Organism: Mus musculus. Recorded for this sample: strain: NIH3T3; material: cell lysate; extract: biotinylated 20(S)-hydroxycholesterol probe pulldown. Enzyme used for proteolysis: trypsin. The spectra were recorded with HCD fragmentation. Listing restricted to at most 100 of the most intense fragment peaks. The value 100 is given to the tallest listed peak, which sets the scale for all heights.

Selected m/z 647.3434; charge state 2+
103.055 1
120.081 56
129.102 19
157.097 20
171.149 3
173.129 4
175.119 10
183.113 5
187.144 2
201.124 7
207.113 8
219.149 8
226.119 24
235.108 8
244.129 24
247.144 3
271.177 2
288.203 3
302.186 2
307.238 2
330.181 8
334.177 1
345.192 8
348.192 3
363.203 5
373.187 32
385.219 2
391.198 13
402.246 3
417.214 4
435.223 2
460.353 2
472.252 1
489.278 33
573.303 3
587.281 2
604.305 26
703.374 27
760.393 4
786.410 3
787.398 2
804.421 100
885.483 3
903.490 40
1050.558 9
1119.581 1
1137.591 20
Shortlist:
- [Carbamyl]-LSFVTVDSNLR: strong
Mass error: -0.2 ppm
Share of listed intensity explained: 95%
Backbone bonds with an ion: 10 of 10
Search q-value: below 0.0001
Precursor neutral mass: 1292.672 Da
Stretches of unproven order: none
Peak assignments: 175.119 = y1, 288.203 = y2, 402.246 = y3, 489.278 = y4, 604.305 = y5, 703.374 = y6, 804.421 = y7, 903.490 = y8, 1050.558 = y9, 1137.591 = y10, 157.097 = b1, 244.129 = b2, 391.198 = b3, 271.177 = y2-NH3, 385.219 = y3-NH3, 587.281 = y5-NH3, 786.410 = y7-H2O, 885.483 = y8-H2O, 226.119 = b2-H2O, 373.187 = b3-H2O, 472.252 = b4-H2O, 573.303 = b5-H2O, 787.398 = b7-H2O, 129.102 = a1, 363.203 = a3, 173.129 = internal VT-CO, 183.113 = internal VT-H2O, 201.124 = internal VT, 207.113 = internal SF-CO, 219.149 = internal FV-CO, 235.108 = internal SF, 247.144 = internal FV, 330.181 = internal FVT-H2O, 334.177 = internal SFV, 348.192 = internal FVT, 435.223 = internal SFVT, 120.081 = immonium F